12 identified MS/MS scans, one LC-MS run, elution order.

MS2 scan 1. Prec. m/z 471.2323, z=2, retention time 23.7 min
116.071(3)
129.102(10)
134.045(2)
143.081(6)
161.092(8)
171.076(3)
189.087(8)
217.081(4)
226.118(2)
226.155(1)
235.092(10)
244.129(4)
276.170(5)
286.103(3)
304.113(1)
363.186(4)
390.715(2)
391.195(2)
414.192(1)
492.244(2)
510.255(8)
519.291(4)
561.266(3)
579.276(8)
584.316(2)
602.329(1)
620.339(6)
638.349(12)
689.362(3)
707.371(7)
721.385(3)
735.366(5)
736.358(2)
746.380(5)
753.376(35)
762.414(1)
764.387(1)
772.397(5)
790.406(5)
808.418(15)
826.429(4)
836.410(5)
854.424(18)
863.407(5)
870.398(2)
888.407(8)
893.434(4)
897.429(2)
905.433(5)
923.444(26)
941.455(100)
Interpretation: STDKFKTD
Probability: 99%
PTMs: none
Precursor error: -0.1 ppm
Species: Homo sapiens
Stretches of unproven order: none
Peak identities: y1 = 134.045; a2 = 161.092; b2-H2O = 171.076; b2 = 189.087; y2-H2O = 217.081; y2 = 235.092; int DK = 244.129; int KF = 276.170; b3-H2O = 286.103; b3 = 304.113; y3 = 363.186; int DKF = 391.195; y4-H2O = 492.244; y4 = 510.255; int DKFK = 519.291; b5-H2O = 561.266; b5 = 579.276; y5-H2O = 620.339; y5 = 638.349; b6-H2O = 689.362; b6 = 707.371; y6-H2O = 735.366; y6 = 753.376; b7-H2O = 790.406; b7 = 808.418; y7-H2O = 836.410; y7 = 854.424; parent = 941.455

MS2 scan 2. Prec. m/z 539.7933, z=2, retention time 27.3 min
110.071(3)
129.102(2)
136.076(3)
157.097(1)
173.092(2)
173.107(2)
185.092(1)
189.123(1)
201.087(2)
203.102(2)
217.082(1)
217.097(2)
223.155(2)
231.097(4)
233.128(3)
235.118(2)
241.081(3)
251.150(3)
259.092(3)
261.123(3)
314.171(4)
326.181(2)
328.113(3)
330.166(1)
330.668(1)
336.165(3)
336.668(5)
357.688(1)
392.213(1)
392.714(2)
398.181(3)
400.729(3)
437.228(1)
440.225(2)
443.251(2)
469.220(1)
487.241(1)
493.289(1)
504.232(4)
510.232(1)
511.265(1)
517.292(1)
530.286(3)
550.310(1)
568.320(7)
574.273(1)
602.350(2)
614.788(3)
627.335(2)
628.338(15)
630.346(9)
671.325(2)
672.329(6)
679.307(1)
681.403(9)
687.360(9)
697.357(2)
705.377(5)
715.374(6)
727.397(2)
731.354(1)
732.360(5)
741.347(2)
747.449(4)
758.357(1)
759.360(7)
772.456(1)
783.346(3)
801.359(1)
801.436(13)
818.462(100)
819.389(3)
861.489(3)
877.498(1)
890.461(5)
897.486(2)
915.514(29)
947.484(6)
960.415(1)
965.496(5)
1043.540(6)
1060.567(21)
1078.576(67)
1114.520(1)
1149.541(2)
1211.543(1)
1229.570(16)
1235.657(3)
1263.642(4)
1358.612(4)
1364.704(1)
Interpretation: YPHLKNHGL
Probability: 99%
PTMs: none
Precursor error: +0.1 ppm
Species: Homo sapiens
Stretches of unproven order: none
Peak identities: imm. H = 110.071; imm. Y = 136.076; y2 = 189.123; a2 = 233.128; b2 = 261.123; y3 = 326.181; b3 = 398.181; int KNHG = 437.228; y4 = 440.225; int HLKN = 493.289; b4 = 511.265; y5 = 568.320; y6 = 681.403; int PHLKNH = 727.397; y7-NH3 = 801.436; y7 = 818.462; b7 = 890.461; y8 = 915.514; b8 = 947.484; parent = 1078.576

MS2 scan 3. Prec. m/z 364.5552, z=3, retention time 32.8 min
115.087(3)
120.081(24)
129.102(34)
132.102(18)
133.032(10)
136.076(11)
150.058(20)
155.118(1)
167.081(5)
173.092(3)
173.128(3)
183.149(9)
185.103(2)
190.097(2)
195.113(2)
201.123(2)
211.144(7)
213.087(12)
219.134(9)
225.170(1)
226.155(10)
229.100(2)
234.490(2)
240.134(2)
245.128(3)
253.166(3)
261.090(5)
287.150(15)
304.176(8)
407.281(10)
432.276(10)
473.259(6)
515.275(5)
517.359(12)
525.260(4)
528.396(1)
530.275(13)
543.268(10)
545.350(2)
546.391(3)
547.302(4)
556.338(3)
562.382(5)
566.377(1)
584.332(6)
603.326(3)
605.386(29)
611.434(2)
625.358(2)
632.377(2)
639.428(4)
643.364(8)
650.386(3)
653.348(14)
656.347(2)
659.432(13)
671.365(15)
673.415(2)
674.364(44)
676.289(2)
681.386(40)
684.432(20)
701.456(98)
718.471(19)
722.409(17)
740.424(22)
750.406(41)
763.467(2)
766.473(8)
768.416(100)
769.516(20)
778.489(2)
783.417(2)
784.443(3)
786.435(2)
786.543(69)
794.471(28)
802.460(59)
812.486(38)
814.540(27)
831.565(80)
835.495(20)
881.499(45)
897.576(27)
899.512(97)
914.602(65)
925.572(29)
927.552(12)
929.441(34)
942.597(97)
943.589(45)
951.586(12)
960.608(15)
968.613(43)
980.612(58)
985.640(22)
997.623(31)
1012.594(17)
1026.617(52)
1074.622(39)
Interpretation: FRKIRIQM
Probability: 99%
PTMs: none
Precursor error: +0.4 ppm
Species: Homo sapiens
Stretches of unproven order: F1-R2, K3-I4
Peak identities: imm. F = 120.081; y1 = 150.058; y2-NH3 = 261.090; b2-NH3 = 287.150; b2 = 304.176; a4 = 517.359; y4-NH3 = 530.275; b4 = 545.350; y4 = 547.302; y5-NH3 = 643.364; b5-NH3 = 684.432; b5 = 701.456; a6 = 786.543; b6 = 814.540; a7 = 914.602; b7-NH3 = 925.572; y7-NH3 = 927.552; b7 = 942.597

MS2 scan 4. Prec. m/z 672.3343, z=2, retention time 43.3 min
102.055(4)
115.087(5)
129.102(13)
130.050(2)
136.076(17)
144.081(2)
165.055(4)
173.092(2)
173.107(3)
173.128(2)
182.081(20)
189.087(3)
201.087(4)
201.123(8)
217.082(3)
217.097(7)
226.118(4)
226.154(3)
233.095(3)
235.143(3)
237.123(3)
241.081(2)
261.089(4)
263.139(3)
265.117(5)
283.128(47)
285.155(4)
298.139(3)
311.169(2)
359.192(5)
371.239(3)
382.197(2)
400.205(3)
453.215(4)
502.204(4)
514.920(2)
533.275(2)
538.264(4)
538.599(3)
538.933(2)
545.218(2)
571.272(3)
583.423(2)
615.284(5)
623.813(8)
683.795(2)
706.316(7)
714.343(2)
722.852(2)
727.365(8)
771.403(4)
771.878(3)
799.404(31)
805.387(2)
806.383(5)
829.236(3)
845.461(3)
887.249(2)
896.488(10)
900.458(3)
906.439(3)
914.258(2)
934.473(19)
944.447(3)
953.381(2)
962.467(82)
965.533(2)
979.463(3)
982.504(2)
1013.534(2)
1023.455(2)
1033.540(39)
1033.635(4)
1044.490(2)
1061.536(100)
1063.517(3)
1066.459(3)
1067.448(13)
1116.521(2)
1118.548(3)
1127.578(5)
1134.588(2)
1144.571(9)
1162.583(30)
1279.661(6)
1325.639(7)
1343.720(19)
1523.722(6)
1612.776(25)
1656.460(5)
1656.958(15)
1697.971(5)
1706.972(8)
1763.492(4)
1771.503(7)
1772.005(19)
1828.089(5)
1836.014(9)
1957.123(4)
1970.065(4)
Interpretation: SENQRLAYVTY
Probability: 99%
PTMs: none
Precursor error: +1.7 ppm
Species: Homo sapiens
Stretches of unproven order: S1-E2, Q4-R5, L6-A7
Peak identities: imm. E = 102.055; imm. Y = 136.076; int VT-CO = 173.128; y1 = 182.081; a2 = 189.087; int VT = 201.123; b2 = 217.082; int YV-CO = 235.143; int YV = 263.139; y2-H2O = 265.117; y2 = 283.128; y3 = 382.197; b7^2 = 400.205; b5 = 615.284; b7 = 799.404; a8 = 934.473; b8 = 962.467; y8 = 1013.534; a9 = 1033.540; b9 = 1061.536; y9 = 1127.578; a10 = 1134.588; b10-H2O = 1144.571; b10 = 1162.583

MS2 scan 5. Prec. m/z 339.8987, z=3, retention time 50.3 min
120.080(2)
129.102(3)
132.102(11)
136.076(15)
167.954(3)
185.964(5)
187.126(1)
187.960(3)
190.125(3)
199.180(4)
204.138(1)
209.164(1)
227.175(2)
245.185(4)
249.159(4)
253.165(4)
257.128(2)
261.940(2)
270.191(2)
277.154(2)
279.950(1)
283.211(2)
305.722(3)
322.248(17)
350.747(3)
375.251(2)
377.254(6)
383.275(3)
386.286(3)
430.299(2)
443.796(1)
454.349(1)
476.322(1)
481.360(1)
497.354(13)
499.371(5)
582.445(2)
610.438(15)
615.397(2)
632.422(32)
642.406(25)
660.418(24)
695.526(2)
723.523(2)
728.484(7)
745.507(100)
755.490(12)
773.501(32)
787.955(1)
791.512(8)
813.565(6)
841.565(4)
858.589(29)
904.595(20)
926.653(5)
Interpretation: LLRVKYLL
Probability: 99%
PTMs: none
Precursor error: -0.4 ppm
Species: Homo sapiens
Stretches of unproven order: V4-K5
Peak identities: y1 = 132.102; imm. Y = 136.076; a2 = 199.180; b2-H2O = 209.164; b2 = 227.175; y2 = 245.185; b5^2 = 305.722; b3 = 383.275; b7^2 = 443.796; int LRVK = 497.354; a5 = 582.445; b5 = 610.438; a6 = 745.507; b6-H2O = 755.490; b6 = 773.501; y6 = 791.512; y7 = 904.595

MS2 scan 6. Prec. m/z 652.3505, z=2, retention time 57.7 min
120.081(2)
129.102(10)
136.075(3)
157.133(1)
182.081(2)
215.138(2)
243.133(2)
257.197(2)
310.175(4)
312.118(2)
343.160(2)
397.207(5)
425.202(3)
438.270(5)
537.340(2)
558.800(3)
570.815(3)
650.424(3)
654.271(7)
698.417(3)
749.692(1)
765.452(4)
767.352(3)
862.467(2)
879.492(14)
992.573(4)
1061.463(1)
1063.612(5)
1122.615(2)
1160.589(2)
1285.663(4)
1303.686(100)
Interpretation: (-17.03)-QEAINDLVKKY
Probability: 99%
PTMs: cyclisation to pyroglutamate on the N-terminus
Precursor error: +3.4 ppm
Species: Homo sapiens
Stretches of unproven order: Q1-E2
Peak identities: imm. Y = 136.075; y1 = 182.081; y2 = 310.175; b3 = 312.118; int IND = 343.160; a4 = 397.207; b4 = 425.202; y3 = 438.270; y4 = 537.340; y5 = 650.424; b6 = 654.271; y6 = 765.452; b7 = 767.352; y7-NH3 = 862.467; y7 = 879.492; y8 = 992.573; y9 = 1063.612; b10 = 1122.615; parent = 1303.686

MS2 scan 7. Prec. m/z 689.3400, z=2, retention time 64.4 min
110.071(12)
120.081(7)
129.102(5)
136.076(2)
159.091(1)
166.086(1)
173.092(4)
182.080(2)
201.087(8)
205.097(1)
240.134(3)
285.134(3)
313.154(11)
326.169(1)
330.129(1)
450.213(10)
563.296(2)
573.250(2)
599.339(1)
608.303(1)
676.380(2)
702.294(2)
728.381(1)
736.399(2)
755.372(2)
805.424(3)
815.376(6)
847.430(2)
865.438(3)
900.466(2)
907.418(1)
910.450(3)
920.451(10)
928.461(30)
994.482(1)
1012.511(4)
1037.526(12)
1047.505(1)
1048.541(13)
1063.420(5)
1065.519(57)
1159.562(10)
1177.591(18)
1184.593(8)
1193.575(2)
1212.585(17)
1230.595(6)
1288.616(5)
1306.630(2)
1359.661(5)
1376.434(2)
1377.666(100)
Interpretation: AEEKDELLHFF
Probability: 99%
PTMs: none
Precursor error: +3.1 ppm
Species: Homo sapiens
Stretches of unproven order: none
Peak identities: imm. H = 110.071; imm. F = 120.081; y1 = 166.086; a2 = 173.092; b2 = 201.087; int HF = 285.134; y2 = 313.154; b3 = 330.129; y3 = 450.213; y4 = 563.296; b5 = 573.250; y5 = 676.380; b6 = 702.294; y6 = 805.424; b7 = 815.376; a8 = 900.466; b8-H2O = 910.450; y7 = 920.451; b8 = 928.461; a9 = 1037.526; b9-H2O = 1047.505; y8 = 1048.541; b9 = 1065.519; y9 = 1177.591; a10 = 1184.593; b10 = 1212.585; y10-H2O = 1288.616; y10 = 1306.630; parent = 1377.666

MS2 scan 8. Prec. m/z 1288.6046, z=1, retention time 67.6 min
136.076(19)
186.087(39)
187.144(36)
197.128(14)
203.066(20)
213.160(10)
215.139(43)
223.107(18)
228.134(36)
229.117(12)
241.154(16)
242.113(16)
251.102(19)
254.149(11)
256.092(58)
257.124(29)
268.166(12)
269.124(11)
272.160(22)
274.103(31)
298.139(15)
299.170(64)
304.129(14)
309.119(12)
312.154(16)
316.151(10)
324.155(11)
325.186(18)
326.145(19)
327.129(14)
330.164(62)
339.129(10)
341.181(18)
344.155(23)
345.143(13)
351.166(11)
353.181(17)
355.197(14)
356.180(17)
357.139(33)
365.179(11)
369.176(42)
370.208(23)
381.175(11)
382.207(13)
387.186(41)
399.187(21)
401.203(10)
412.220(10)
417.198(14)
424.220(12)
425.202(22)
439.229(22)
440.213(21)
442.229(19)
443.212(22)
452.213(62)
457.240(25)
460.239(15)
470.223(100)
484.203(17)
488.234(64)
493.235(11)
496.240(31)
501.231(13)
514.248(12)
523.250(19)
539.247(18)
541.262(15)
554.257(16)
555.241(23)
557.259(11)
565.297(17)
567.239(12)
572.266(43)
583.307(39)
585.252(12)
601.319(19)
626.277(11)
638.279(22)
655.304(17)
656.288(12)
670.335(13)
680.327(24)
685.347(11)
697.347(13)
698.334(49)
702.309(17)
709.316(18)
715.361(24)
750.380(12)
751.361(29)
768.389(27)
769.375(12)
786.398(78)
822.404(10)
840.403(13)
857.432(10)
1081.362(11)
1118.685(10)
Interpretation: TLDSALNAASYY
Probability: 99%
PTMs: none
Precursor error: -0.8 ppm
Species: Homo sapiens
Stretches of unproven order: T1-L2
Peak identities: imm. Y = 136.076; a2 = 187.144; b2 = 215.139; int SAL-H2O = 254.149; int DSA-H2O = 256.092; int NAA = 257.124; int SAL = 272.160; int DSA = 274.103; int LDS-H2O = 298.139; int ALN = 299.170; int LDS = 316.151; b3 = 330.164; int NAAS = 344.155; y2 = 345.143; int ALNA = 370.208; int LDSA = 387.186; b4 = 417.198; a5 = 460.239; b5 = 488.234; b6-H2O = 583.307; b6 = 601.319; b7-H2O = 697.347; b7-NH3 = 698.334; b7 = 715.361; b8-H2O = 768.389; b8-NH3 = 769.375; b8 = 786.398; b9-NH3 = 840.403; b9 = 857.432

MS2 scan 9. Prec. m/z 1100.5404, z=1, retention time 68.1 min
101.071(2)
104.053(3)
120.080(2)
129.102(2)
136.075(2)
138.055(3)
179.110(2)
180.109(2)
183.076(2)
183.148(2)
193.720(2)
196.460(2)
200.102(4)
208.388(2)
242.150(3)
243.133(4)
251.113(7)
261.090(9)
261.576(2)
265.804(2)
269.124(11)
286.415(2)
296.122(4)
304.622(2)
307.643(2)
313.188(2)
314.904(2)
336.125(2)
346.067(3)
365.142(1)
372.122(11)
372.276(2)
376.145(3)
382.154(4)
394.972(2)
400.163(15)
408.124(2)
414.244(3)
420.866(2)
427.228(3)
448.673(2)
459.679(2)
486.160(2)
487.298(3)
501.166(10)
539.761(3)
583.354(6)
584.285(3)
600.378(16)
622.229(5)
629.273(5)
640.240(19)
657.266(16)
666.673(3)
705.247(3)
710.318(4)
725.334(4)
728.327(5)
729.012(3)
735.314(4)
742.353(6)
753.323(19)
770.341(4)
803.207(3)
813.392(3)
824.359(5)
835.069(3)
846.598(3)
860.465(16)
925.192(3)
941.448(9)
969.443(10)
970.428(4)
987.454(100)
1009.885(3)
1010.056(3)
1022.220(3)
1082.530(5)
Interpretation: (-17.03)-QEMERLAQL
Probability: 99%
PTMs: cyclisation to pyroglutamate on the N-terminus
Precursor error: -0.1 ppm
Species: Homo sapiens
Stretches of unproven order: Q1-E2, A7-Q8
Peak identities: imm. Q = 101.071; imm. M = 104.053; y2-H2O = 242.150; y3-H2O = 313.188; b3 = 372.122; b4 = 501.166; y5-NH3 = 583.354; y5 = 600.378; a5 = 629.273; b5-NH3 = 640.240; b5 = 657.266; a6 = 742.353; b6-NH3 = 753.323; b6 = 770.341; b7-NH3 = 824.359; y7 = 860.465; a8 = 941.448; b8 = 969.443; parent-H2O = 1082.530

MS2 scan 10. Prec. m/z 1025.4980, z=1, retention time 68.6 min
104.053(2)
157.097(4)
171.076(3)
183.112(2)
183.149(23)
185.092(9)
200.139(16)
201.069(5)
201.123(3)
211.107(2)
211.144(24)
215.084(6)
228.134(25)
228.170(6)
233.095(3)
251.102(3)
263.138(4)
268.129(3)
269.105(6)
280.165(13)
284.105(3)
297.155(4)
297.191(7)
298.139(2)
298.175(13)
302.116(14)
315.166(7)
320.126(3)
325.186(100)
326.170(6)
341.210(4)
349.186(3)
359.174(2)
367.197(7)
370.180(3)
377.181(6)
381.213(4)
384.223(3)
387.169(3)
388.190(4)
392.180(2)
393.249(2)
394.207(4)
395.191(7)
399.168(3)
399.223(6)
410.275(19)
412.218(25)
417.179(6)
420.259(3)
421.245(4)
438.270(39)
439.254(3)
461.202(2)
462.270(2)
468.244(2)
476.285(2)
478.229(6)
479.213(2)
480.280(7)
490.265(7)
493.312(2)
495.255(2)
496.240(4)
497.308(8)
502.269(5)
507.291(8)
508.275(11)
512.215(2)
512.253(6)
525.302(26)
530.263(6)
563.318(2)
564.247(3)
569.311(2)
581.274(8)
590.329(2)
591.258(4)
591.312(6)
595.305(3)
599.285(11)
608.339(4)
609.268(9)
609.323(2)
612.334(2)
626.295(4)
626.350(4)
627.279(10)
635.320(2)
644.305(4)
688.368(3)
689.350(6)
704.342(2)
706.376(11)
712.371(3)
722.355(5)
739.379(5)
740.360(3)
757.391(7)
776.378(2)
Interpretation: MTSPLNLSY
Probability: 90%
PTMs: none
Precursor error: +0.8 ppm
Species: Homo sapiens
Stretches of unproven order: M1-T2, S8-Y9
Peak identities: imm. M = 104.053; b2 = 233.095; y2-H2O = 251.102; b3 = 320.126; b4-H2O = 399.168; b4 = 417.179; y4-H2O = 478.229; y4-NH3 = 479.213; y4 = 496.240; a5 = 502.269; b5-H2O = 512.253; b5 = 530.263; y5-H2O = 591.312; y5 = 609.323; b6-H2O = 626.295; b6-NH3 = 627.279; b6 = 644.305; y6-H2O = 688.368; y6-NH3 = 689.350; y6 = 706.376; b7-H2O = 739.379; b7-NH3 = 740.360; b7 = 757.391; y7-NH3 = 776.378

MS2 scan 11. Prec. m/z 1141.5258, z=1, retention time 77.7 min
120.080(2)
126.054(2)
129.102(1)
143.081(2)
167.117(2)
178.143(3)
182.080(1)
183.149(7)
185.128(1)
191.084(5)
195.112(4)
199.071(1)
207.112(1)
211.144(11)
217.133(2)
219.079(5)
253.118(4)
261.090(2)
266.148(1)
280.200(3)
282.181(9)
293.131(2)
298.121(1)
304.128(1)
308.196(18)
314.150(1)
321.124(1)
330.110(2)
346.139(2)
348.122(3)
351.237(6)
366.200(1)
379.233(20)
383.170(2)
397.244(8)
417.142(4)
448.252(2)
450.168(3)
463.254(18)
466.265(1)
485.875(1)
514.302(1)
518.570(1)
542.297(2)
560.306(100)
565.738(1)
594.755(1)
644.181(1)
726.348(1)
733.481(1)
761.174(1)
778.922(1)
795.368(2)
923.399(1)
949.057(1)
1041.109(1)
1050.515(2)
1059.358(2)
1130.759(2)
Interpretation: SMESFPPLAY
Probability: 99%
PTMs: none
Precursor error: +2.1 ppm
Species: Homo sapiens
Stretches of unproven order: S1-M2, S4-F5
Peak identities: imm. F = 120.080; int PP-CO = 167.117; y1 = 182.080; int PL-CO = 183.149; int LA = 185.128; a2 = 191.084; int PP = 195.112; int PL = 211.144; b2 = 219.079; y2 = 253.118; int ME = 261.090; int PLA = 282.181; int PPL = 308.196; b3 = 348.122; y3 = 366.200; int PPLA = 379.233; y4 = 463.254; y5 = 560.306

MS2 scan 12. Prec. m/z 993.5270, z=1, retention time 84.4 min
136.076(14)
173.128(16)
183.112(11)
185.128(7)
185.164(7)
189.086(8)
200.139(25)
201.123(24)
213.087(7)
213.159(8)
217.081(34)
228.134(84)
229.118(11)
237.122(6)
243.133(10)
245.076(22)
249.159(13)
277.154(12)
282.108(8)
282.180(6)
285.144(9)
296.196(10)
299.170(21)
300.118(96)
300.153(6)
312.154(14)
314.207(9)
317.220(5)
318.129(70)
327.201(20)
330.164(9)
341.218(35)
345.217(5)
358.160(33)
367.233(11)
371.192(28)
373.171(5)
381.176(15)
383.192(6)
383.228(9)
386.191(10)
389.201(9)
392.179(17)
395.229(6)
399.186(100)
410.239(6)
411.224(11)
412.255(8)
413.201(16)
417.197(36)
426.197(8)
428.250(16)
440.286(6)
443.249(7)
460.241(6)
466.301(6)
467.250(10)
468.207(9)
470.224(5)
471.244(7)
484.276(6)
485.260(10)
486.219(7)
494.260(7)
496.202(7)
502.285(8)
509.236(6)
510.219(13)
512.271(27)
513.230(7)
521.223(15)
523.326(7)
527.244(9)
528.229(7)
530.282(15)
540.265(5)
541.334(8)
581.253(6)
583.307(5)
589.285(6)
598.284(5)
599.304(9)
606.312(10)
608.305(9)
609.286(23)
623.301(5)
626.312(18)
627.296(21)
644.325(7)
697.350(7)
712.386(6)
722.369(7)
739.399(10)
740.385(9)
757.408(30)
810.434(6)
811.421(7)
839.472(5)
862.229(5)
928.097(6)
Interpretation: SETVLNLAF
Probability: 99%
PTMs: none
Precursor error: +1.9 ppm
Species: Homo sapiens
Stretches of unproven order: S1-E2, A8-F9
Peak identities: a2 = 189.086; b2 = 217.081; y2 = 237.122; int TVL-H2O = 296.196; int NLA = 299.170; int ETV-H2O = 312.154; int TVL = 314.207; b3 = 318.129; int VLN = 327.201; int ETV = 330.164; int LNL = 341.218; a4 = 389.201; b4-H2O = 399.186; int LNLA = 412.255; b4 = 417.197; int TVLN = 428.250; int VLNL = 440.286; int ETVL = 443.249; a5 = 502.285; b5-H2O = 512.271; b5 = 530.282; b6-H2O = 626.312; b6-NH3 = 627.296; b6 = 644.325; b7-H2O = 739.399; b7-NH3 = 740.385; b7 = 757.408; b8-H2O = 810.434; b8-NH3 = 811.421

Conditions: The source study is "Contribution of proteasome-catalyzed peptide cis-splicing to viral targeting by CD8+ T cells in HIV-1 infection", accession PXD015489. Source organism: Homo sapiens. Cells lysed, HLA-I complexes immunoprecipitated with W6/32, peptides acid-eluted, RP-HPLC fractionated (odd/even pools without beta2-microglobulin), label-free LC-MS/MS on Orbitrap Fusion Lumos with de novo sequencing. The sample: strain: C8166; material: T cell line cells; treatment: uninfected; extract: HLA class I-bound peptides (W6/32 immunoprecipitation). The experiment did not involve protease digestion of the sample. The mass spectrometer was Orbitrap Fusion Lumos.